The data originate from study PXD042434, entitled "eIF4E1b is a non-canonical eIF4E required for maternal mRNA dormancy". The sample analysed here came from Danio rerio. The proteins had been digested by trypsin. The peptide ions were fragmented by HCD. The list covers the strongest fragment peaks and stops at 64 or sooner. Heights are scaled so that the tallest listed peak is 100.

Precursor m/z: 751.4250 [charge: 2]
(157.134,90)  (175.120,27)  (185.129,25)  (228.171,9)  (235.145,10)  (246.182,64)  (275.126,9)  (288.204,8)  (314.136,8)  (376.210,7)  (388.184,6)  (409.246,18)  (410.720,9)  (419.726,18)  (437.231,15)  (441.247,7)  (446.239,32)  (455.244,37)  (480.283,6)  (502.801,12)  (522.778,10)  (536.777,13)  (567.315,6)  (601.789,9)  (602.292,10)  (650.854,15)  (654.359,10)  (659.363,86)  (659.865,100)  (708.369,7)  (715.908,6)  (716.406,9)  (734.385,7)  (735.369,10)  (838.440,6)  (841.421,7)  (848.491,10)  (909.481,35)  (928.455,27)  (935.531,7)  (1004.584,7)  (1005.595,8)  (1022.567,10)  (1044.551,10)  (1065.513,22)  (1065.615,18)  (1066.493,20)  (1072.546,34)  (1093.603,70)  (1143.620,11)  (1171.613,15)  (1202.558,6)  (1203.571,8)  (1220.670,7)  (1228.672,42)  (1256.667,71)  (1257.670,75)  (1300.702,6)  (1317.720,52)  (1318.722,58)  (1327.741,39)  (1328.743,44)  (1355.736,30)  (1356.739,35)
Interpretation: ALPTDRPLASAYVK [99%]
Mods: none; Chemical formula: C68H112N18O20; Mass error: +3.6 ppm; Precursor neutral mass: 1500.835 Da
Matched peaks: 157.13 -> a2, 185.13 -> b2, 228.17 -> y2-H2O, 246.18 -> y2, 314.14 -> int PTD, 376.21 -> b7^2+, 409.25 -> y3, 480.28 -> y4, 502.80 -> y9^2+, 567.32 -> y5, 650.85 -> y12-NH3^2+, 654.36 -> b6, 659.36 -> y12^2+, 659.87 -> y12^2+ M+1, 715.91 -> y13^2+, 716.41 -> y13^2+ M+1, 734.39 -> b7-NH3, 848.49 -> y8, 935.53 -> b9, 1004.58 -> y9, 1005.60 -> y9 M+1, 1022.57 -> b10, 1065.62 -> a11, 1093.60 -> b11, 1220.67 -> y11, 1228.67 -> a12, 1256.67 -> b12, 1257.67 -> b12 M+1, 1300.70 -> y12-NH3, 1317.72 -> y12, 1318.72 -> y12 M+1, 1327.74 -> a13, 1328.74 -> a13 M+1, 1355.74 -> b13, 1356.74 -> b13 M+1
Further peaks fit a co-eluting peptide: IWHHSFYNELR (2+, m/z 751.37): 175.12 -> y1, 288.20 -> y2, 437.23 -> b3, 841.42 -> y6, 928.46 -> y7, 1065.51 -> y8